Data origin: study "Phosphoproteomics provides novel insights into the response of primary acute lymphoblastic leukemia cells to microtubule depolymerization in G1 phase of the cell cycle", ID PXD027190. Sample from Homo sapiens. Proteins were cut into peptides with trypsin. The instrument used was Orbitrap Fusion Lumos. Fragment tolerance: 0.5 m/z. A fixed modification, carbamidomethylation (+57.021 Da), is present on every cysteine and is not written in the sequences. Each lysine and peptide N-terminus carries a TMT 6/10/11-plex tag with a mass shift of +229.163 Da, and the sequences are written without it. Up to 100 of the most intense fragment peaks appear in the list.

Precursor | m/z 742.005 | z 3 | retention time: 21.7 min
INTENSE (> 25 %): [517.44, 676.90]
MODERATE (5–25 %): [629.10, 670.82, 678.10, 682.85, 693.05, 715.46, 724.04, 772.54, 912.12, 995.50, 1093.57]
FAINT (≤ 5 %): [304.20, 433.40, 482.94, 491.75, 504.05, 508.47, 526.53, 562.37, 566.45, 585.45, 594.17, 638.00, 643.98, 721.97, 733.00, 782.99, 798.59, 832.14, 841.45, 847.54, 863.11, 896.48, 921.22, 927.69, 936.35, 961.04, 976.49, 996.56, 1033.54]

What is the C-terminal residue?
R (arginine).

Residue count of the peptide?
17 residues long.

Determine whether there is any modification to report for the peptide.
Yes. Modification entry: phosphorylation on S8 and phosphorylation on S11.

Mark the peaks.
  304.20 y2
  433.40 y3
  772.54 y6
  1093.57 y9
  585.45 b3
  482.94 b7++
  896.48 b14++
  961.04 b15++
  995.50 y9-H3PO4
  517.44 b8-H3PO4++
  847.54 b14-H3PO4++
  912.12 b15-H3PO4++
  976.49 b16-H3PO4++

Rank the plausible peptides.
QARPGPQS[Phospho]PGS[Phospho]PLEEER
ID confidence: confident, 99%

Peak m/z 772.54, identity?
m/z 772.54 is y6: the last 6 residues (PLEEER), charge 1+.

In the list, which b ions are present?
b3, b7, b14 and b15.

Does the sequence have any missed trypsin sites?
None.

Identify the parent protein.
Putative neutrophil cytosol factor 1B (NCF1B, A6NI72), residues 339 to 355; the same sequence is also encoded elsewhere (other genes: 2).